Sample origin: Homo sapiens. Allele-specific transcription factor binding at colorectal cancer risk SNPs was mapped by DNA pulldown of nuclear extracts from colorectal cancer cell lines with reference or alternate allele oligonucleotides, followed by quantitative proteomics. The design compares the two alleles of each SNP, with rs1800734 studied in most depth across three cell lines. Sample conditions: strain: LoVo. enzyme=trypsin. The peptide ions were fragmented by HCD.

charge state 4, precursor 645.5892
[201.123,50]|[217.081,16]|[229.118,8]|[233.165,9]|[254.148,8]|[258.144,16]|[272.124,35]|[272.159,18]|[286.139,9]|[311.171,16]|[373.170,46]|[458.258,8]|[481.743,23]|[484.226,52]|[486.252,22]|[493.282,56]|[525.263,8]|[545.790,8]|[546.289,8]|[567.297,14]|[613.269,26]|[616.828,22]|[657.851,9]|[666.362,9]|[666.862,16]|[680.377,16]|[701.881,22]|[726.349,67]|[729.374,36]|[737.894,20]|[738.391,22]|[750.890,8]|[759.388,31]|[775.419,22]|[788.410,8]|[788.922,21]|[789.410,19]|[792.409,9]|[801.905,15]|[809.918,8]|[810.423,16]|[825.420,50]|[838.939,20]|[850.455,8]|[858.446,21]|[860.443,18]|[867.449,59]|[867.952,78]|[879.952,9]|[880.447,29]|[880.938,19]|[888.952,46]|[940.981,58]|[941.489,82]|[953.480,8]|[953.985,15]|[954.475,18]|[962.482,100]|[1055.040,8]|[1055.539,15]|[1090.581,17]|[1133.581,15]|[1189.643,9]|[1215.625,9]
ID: [Carbamyl]-GITGVDLFGTTDAVVKHVLEGHDR (likely); GITGVDLFGTTDAVVK[Carbamyl]HVLEGHDR (unlikely)
Protein: Coatomer subunit alpha (COPA, P53621)
Position in protein: 183-206
Protein's organism: Homo sapiens
Observed mass: 2578.328 Da
Assignments for the leading candidate:
962.482,y8
941.489,y17²⁺ M+1
867.952,y16²⁺ M+1
726.349,y6
867.449,y16²⁺
940.981,y17²⁺
484.226,y4
825.420,y7
373.170,internal TGVD
729.374,y13-NH3²⁺
272.124,internal GVD
613.269,y5
481.743,y8²⁺
738.391,y13²⁺ M+1
858.446,y16-H2O²⁺
737.894,y13²⁺
838.939,y15²⁺
789.410,y22³⁺
860.443,p³⁺
272.159,internal ITG
1090.581,y9
680.377,y12²⁺
258.144,internal TGV
1055.539,y19²⁺ M+1
1189.643,y10
286.139,internal DAV
254.148,internal ITG-H2O
1055.040,y19²⁺
788.410,y14²⁺
546.289,y9²⁺ M+1
545.790,y9²⁺